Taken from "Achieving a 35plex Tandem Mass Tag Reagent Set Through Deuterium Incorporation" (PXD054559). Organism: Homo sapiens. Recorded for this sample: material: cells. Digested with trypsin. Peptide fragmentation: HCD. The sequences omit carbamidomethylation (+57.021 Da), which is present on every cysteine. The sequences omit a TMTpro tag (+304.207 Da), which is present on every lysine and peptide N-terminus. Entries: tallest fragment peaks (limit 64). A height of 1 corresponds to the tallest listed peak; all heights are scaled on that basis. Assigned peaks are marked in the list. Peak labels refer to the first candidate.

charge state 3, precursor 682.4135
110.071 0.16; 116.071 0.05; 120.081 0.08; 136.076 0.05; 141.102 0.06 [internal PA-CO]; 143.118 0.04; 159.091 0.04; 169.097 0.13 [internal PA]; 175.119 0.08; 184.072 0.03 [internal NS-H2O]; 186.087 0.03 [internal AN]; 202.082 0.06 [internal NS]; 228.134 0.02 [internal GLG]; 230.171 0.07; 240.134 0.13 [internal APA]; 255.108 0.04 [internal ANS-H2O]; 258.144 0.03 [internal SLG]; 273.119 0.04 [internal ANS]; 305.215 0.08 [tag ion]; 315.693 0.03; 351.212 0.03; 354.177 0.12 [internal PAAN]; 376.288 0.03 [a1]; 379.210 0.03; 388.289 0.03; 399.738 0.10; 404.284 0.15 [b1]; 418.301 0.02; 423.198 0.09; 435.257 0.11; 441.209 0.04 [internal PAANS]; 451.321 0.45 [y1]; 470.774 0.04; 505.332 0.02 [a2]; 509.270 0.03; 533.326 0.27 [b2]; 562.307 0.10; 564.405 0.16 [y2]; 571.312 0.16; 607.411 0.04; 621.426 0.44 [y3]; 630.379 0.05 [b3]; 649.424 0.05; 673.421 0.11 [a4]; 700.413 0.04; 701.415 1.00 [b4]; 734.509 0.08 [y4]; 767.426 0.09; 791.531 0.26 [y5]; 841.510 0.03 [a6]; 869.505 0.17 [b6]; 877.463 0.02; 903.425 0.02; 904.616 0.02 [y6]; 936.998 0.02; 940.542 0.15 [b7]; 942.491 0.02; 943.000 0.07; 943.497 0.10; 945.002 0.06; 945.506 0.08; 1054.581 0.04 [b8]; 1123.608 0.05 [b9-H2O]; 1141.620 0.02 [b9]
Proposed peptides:
#1 VEPAPAANSLGLGLK [0.99]
Mods: only the fixed ones
Molecular formula: C80[13C]14H159N19[15N]4O26
Calculated mass: 2044.2178 Da
Precursor mass error: +0.4 ppm
Matched intensity: 69%
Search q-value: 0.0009
Protein match: Histone-lysine N-methyltransferase 2D (KMT2D, O14686)
Location: 3141-3155
Taxon: Homo sapiens
Observed mass: 2044.219 Da
Residues whose order the peaks leave open: P5-A6